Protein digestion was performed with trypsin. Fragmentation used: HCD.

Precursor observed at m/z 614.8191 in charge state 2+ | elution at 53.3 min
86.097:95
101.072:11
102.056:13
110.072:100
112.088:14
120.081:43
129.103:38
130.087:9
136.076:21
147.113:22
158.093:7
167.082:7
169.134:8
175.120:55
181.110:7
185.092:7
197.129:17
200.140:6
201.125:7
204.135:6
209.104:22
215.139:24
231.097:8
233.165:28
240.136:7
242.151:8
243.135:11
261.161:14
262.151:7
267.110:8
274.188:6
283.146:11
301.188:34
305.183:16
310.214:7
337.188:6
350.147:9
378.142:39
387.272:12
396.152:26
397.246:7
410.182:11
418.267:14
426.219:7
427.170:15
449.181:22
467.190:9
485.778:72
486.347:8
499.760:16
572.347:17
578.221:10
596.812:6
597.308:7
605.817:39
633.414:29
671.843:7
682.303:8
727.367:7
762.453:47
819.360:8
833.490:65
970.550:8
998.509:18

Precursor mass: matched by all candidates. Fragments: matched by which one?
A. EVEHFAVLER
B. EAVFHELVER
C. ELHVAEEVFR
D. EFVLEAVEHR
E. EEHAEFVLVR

E; EEHAEFVLVR. The b and y ions that match come to 1 for A, 1 for B, 2 for C, 1 for D and 10 for E.

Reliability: confident
Labelled peaks: imm. L/I = 86.097 | a1 = 102.056 | imm. H = 110.072 | imm. R-NH3 = 112.088 | imm. F = 120.081 | y1-NH3 = 158.093 | y1 = 175.120 | int(HA-CO) = 181.110 | int(HA) = 209.104 | a2 = 231.097 | int(EH) = 267.110 | y2 = 274.188 | b3-H2O = 378.142 | y3 = 387.272 | b3 = 396.152 | b4-H2O = 449.181 | b4 = 467.190 | y8++ = 485.778 | b5-H2O = 578.221 | precursor-H2O++ = 605.817 | y5 = 633.414 | y6 = 762.453 | y7 = 833.490 | y8 = 970.550